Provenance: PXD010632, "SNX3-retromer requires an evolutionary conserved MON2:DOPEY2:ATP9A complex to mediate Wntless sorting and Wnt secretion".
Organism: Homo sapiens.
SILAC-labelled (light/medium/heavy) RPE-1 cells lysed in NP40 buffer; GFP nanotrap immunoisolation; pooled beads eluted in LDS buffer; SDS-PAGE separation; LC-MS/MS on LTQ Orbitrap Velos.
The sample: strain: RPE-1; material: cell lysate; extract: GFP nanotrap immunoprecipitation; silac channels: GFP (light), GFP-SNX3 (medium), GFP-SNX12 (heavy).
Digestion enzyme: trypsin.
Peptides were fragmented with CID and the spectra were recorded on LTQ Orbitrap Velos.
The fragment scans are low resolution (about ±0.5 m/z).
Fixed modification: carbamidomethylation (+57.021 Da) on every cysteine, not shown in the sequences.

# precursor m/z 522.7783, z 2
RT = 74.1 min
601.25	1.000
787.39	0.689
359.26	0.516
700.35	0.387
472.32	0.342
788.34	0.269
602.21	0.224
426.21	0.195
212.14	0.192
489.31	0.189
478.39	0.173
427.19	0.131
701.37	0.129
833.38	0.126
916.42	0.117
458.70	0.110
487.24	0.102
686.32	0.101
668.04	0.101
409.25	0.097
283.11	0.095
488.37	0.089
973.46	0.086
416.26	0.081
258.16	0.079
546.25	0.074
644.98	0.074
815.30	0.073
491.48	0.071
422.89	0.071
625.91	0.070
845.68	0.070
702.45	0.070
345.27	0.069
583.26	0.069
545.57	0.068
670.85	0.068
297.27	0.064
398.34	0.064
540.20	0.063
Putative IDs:
1. AGESVELFGK(+8.01), 0.99
Modified residues: a heavy SILAC label on K10
Matched intensity: 76%
Backbone bonds with an ion: 8 of 9
Species: Homo sapiens
Precursor neutral mass: 1043.542 Da
Matched peaks:
y2	212.14
b3	258.16
b4	345.27
y3	359.26
b5-H2O	426.21
y8++	458.70
y4	472.32
y9-H2O++	478.39
y9++	487.24
y5-H2O	583.26
y5	601.25
y5 iso1	602.21
b7	686.32
y6	700.35
y6 iso1	701.37
y7	787.39
y7 iso1	788.34
b8-H2O	815.30
b8	833.38
y8	916.42
y9	973.46